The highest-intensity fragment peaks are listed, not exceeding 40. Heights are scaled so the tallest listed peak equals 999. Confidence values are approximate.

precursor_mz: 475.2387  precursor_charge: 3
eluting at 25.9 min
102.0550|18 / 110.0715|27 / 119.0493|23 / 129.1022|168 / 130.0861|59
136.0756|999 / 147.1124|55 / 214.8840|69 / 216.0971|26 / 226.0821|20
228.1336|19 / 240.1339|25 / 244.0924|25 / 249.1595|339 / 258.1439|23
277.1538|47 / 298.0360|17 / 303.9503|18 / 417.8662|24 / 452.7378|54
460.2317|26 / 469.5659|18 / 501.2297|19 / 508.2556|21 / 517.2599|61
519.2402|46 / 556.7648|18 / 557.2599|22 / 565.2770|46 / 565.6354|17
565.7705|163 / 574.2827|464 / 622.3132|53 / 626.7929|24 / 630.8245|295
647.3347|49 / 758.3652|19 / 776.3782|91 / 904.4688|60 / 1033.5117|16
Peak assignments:
147.1124 → y1
519.2402 → y4
647.3347 → y5
776.3782 → y6
904.4688 → y7
452.7378 → y7^2+
1033.5117 → y8
517.2599 → y8^2+
574.2827 → y9^2+
630.8245 → y10^2+
277.1538 → b2
129.1022 → y1-H2O
130.0861 → y1-NH3
258.1439 → y2-H2O
501.2297 → y4-H2O
758.3652 → y6-H2O
508.2556 → y8-H2O^2+
565.2770 → y9-H2O^2+
622.3132 → y10-NH3^2+
565.7705 → b9-H2O^2+
249.1595 → a2
469.5659 → parent-NH3^3+
216.0971 → NE-CO internal
226.0821 → NE-H2O internal
228.1336 → LN internal
244.0924 → NE internal
102.0550 → imm. E
136.0756 → imm. Y
Candidate peptides:
- YLNEKEKENEK (0.99)
PTMs: none | Elemental formula: C61H98N16O23 | Theoretical neutral mass: 1422.6991 Da | Precursor mass error: -3.4 ppm | Share of listed intensity explained: 91% | Cleavages seen: 8 of 10 | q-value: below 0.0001 | Species: Mus musculus | Measured neutral mass: 1422.694 Da | Order not fixed by the main ion series: E8-E10

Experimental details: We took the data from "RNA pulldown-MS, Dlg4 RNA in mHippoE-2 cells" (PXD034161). Sampled organism(s): Mus musculus. The sample: strain: mHippoE-2; material: hippocampal cell line lysate; extract: RNA pulldown, streptavidin-agarose, biotin elution. Digest: trypsin. The instrument was Q Exactive HF.